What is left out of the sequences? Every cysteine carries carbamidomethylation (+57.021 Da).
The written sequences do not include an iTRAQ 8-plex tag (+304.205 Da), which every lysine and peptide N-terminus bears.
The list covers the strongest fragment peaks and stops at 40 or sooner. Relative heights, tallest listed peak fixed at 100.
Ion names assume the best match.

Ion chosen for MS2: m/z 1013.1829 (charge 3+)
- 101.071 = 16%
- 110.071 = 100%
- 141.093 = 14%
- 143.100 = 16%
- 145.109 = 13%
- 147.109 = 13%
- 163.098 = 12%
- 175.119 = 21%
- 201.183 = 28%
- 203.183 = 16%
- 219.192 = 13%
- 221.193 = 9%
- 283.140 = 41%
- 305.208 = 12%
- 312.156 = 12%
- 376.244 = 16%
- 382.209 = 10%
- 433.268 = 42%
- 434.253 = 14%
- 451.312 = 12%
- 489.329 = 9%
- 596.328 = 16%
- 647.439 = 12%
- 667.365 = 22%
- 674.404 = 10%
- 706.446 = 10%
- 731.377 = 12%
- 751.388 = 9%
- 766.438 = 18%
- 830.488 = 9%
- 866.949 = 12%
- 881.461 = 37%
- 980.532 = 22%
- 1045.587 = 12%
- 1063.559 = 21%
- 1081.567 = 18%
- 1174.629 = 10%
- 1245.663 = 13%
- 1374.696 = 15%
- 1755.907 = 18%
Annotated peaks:
| m/z | ion |
|---|---|
| 175.119 | y1 |
| 433.268 | b1 |
| 596.328 | b2 |
| 667.365 | b3 |
| 766.438 | b4 |
| 881.461 | b5 |
| 980.532 | b6 |
| 1081.567 | b7 |
| 1374.696 | y13-CH4SO |
| 1063.559 | b7-H2O |
| 283.140 | int(PGQ) |
| 101.071 | Imm-Q |
| 110.071 | Imm-H |
| 305.208 | cleaved tag |
First choice: QYAVDVTHPGQVEAENTGVM[Oxidation]GVFLR (highly likely)
PTMs: oxidation on M20
Precursor error: -0.4 ppm
Matched intensity: 54%
Bonds covered: 8 of 24
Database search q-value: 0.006
Species: Microcystis aeruginosa
Measured neutral mass: 3036.527 Da
Order taken from the database: H8-L24

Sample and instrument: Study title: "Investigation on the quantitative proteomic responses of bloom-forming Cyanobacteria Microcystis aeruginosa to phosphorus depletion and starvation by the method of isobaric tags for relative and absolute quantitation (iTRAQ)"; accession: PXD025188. The biological source of the sample is Microcystis aeruginosa. The sample: strain: FACHB-905; material: cells; medium: BG-11 with varied phosphorus; time: 7 days; mixed conditions: phosphorus 5.4 mg/L (2 replicates), 0.054 mg/L (3 replicates), 0 mg/L (3 replicates); fraction: SCX fraction 8. Digested with trypsin. Acquisition: HCD on Q Exactive HF.